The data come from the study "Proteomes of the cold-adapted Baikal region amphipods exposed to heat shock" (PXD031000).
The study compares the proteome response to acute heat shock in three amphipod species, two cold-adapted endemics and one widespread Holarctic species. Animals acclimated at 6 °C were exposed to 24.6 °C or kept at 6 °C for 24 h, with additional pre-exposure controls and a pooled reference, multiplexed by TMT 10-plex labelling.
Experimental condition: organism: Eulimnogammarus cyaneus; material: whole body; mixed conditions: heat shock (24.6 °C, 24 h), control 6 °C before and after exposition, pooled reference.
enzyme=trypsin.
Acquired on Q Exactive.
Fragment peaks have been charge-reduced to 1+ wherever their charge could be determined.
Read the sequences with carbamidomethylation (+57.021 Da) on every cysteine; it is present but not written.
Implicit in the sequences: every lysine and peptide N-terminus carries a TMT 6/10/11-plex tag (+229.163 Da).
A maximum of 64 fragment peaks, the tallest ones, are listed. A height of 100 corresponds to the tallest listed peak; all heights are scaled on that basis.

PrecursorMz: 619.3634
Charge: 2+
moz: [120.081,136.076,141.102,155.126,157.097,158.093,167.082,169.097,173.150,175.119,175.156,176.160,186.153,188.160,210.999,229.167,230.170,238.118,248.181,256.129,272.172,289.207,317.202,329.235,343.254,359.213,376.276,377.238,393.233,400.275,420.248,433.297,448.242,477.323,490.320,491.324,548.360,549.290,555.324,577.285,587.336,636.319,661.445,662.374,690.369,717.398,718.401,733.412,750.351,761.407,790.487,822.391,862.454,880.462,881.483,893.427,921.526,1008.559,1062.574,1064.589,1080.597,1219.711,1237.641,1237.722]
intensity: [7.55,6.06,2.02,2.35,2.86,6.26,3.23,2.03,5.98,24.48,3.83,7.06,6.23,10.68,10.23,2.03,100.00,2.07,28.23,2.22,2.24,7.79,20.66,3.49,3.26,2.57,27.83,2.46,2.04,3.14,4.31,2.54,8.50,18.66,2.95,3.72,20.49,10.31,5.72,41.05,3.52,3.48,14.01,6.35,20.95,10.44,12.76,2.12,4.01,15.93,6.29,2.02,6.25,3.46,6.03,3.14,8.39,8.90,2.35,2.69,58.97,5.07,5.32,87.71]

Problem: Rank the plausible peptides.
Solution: SMELATK [0.99]

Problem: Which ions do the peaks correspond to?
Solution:
- 230.170: intact tag
- 289.207: a(1)+
- 317.202: b(1)+
- 376.276: y(1)+
- 420.248: a(2)+
- 448.242: b(2)+
- 477.323: y(2)+
- 548.360: y(3)+
- 549.290: a(3)+
- 577.285: b(3)+
- 661.445: y(4)+
- 662.374: a(4)+
- 690.369: b(4)+
- 733.412: a(5)+
- 761.407: b(5)+
- 790.487: y(5)+
- 862.454: b(6)+
- 921.526: y(6)+
- 1237.722: precursor+

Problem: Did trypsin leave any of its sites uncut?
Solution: No.

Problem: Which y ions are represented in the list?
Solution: y1, y2, y3, y4, y5 and y6.